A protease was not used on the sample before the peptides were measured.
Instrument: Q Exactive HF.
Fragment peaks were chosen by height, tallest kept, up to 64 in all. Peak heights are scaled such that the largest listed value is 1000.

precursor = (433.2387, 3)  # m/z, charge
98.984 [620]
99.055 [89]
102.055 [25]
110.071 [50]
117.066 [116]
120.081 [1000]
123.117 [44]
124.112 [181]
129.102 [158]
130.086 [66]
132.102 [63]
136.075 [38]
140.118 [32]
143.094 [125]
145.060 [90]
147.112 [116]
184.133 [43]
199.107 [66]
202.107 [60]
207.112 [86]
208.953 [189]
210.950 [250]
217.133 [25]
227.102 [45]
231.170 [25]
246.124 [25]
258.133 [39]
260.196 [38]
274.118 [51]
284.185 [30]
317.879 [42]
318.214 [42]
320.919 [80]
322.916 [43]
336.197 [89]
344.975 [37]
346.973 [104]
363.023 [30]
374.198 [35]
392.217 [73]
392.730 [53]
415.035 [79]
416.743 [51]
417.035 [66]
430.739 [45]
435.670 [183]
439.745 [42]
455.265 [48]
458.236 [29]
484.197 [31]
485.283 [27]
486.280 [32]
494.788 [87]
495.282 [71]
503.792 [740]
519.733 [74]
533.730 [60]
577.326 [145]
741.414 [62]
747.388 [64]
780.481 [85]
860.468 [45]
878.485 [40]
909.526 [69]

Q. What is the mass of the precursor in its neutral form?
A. Neutral mass: 1296.694 Da; formula: (m/z − 1.00728) × 3.

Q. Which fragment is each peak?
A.
ion	m/z
imm. E	102.055
imm. H	110.071
a2	117.066
imm. F	120.081
y1-H2O	129.102
y1-NH3	130.086
b2	145.060
y1	147.112
PE-CO internal	199.107
PE internal	227.102
y2	260.196
b3-H2O	274.118
y8+++	336.197
y7++	455.265
y8-H2O++	494.788
y8-NH3++	495.282
y8++	503.792
y9++	577.326
PENLRH internal	747.388
y6	780.481
y7	909.526

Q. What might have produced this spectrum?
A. GSFPENLRHLK (prob. 99%)